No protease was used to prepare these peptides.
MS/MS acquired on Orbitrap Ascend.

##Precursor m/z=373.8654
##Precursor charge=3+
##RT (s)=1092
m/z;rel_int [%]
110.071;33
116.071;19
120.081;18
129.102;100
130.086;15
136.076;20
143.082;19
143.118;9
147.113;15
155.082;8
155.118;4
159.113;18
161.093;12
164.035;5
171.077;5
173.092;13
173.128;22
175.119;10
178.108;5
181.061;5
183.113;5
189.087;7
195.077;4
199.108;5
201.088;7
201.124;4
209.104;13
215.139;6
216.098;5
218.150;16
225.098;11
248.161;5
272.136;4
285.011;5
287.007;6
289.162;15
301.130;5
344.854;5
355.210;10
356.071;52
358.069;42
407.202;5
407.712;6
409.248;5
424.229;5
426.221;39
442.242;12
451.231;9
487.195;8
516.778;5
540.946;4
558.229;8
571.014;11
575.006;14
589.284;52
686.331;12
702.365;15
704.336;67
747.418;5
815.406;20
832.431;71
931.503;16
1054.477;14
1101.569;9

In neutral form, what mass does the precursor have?
The m/z less the proton mass (1.00728), all multiplied by 3, is 1118.574 Da.

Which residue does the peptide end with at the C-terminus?
K, that is, lysine.

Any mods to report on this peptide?
No.

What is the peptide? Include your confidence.
STVKDFSHAK
Confidence: 0.99
Close rivals: -

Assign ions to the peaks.
110.071	immonium H
120.081	immonium F
129.102	y1-H2O
130.086	y1-NH3
147.113	y1
161.093	a2
171.077	b2-H2O
178.108	y3 2+
189.087	b2
201.124	y2-NH3
218.150	y2
344.854	y9 3+
355.210	y3
407.712	y7-H2O 2+
424.229	y4-H2O
442.242	y4
487.195	int. DFSH
516.778	y9 2+
686.331	y6-H2O
704.336	y6
815.406	y7-NH3
832.431	y7
931.503	y8